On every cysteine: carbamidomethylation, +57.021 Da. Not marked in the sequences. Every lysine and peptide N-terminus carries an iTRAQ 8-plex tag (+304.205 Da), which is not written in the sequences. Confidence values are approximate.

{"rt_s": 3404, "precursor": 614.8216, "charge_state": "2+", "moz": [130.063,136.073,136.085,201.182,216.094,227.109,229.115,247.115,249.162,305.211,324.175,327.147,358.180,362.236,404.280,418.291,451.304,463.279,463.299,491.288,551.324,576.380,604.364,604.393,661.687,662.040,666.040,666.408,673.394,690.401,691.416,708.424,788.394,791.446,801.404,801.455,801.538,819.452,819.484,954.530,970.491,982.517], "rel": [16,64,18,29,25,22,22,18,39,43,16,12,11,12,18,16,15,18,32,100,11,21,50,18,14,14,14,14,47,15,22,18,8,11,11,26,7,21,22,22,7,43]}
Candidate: WLSQYID [90%]
Formula: C51[13C]7H85N12[15N]O16; Bonds covered: 5 of 6; Source protein: small monomeric GTPase (Sar1a, A0A8I5ZTV6); Position in protein: 192-198; Protein's organism: Rattus norvegicus; Order not fixed by the main ion series: I6-D7
Explained peaks: immonium Y 136.073, SQ internal 216.094, y(2)-H2O 229.115, cleaved tag 305.211, a(1) 463.299, b(1) 491.288, a(2) 576.380, b(2) 604.364, b(3)-H2O 673.394, b(3) 691.416, b(4)-H2O 801.455, b(4) 819.452, b(5) 982.517

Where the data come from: The biological source of the sample is Rattus norvegicus. Recorded for this sample: strain: Sprague-Dawley; material: whole brain tissue; time: 24 h after surgery; mixed groups: cecal ligation and puncture sepsis and sham surgery. Proteolytic enzyme: trypsin. Instrument | TripleTOF 5600.